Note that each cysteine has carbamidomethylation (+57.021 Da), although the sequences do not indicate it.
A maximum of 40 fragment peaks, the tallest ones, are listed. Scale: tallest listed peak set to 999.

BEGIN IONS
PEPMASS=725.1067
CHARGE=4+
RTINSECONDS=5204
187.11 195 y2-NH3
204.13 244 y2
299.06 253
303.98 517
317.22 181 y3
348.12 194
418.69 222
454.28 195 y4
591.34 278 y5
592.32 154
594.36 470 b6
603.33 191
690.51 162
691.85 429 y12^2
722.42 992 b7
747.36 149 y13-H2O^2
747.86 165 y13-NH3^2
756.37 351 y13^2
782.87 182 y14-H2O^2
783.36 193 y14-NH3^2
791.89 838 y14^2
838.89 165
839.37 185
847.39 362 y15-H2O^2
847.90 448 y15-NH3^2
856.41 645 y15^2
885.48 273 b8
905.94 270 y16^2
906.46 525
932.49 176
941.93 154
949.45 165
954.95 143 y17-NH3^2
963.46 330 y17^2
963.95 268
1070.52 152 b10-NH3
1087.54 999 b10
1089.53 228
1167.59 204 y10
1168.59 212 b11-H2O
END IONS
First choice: VPLNGIQYSDVEAESQNFLSDHHLGK
Estimated confidence: firm
Modified residues: none
Formula: C127H193N35O43
Monoisotopic mass: 2896.3992 Da
Precursor mass error: -0.5 ppm
Species: Danio rerio
Precursor neutral mass: 2896.398 Da
Residues the ladder does not order: V1-I6, S15-Q16, N17-D21, G25-K26

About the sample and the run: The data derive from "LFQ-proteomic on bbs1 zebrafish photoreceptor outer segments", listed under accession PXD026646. Source species: Danio rerio. The protease here was trypsin. Acquisition: HCD on Q Exactive HF.